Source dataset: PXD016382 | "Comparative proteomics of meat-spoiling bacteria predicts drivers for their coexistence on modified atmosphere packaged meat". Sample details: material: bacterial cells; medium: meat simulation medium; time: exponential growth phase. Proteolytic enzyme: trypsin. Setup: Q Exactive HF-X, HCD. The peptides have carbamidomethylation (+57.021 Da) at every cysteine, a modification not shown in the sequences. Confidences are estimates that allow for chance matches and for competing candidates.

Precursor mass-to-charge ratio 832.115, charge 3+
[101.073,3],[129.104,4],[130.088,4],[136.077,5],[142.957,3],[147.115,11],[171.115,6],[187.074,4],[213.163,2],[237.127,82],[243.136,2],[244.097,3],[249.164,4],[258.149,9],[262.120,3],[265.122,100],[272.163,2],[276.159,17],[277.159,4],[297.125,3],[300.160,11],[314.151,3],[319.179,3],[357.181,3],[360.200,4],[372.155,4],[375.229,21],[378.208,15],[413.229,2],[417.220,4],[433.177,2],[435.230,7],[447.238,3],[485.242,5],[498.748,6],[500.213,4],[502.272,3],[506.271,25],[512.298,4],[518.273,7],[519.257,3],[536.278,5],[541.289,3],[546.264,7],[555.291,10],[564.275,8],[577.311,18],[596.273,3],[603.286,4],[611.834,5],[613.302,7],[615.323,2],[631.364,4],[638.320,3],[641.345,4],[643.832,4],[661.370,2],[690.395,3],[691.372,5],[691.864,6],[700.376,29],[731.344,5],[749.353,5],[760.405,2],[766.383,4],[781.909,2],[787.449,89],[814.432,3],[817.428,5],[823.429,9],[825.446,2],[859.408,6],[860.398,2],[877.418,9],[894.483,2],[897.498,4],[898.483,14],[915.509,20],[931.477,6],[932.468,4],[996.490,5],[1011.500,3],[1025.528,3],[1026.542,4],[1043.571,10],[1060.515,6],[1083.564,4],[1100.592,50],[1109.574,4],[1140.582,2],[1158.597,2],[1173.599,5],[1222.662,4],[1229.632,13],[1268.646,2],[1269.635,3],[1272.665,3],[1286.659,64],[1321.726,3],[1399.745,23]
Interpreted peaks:
ion	m/z
y3 +SGR	319.179
y4 +Q	447.238
y5 +A	518.273
y6 +L	631.364
y7 +E	760.405
y8 +G	817.428
y9 +N	931.477
y10 +E	1060.515
y11 +L	1173.599
y12 +V	1272.665
b9	996.490
b9(2+)	498.748
b10 +I	1109.574
b10(2+)	555.291
b11 +L	1222.662
b11(2+)	611.834
b12 +V	1321.726
b12(2+)	661.370
Q immonium	101.073
Peptide: LSSVQHSEQILVLENGELAQSGR
Estimated confidence: 90%
Share of listed intensity explained: 9%
Bonds covered: 12 of 22
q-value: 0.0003
Neutral mass: 2493.323 Da
Apparently also in the isolation window: TYLGEGQQPLAMVEK, charge 2, m/z 832.44; its peaks: y1 147.115, b2 265.122, y2 276.159, y3 375.229, b3 378.208, b4 435.230, y4 506.271, b5 564.275, y5 577.311, y6 690.395, b7 749.353, y7 787.449, b8 877.418, y8 915.509, y9 1043.571, y10 1100.592, b11 1158.597, y11 1229.632, y12 1286.659, y13 1399.745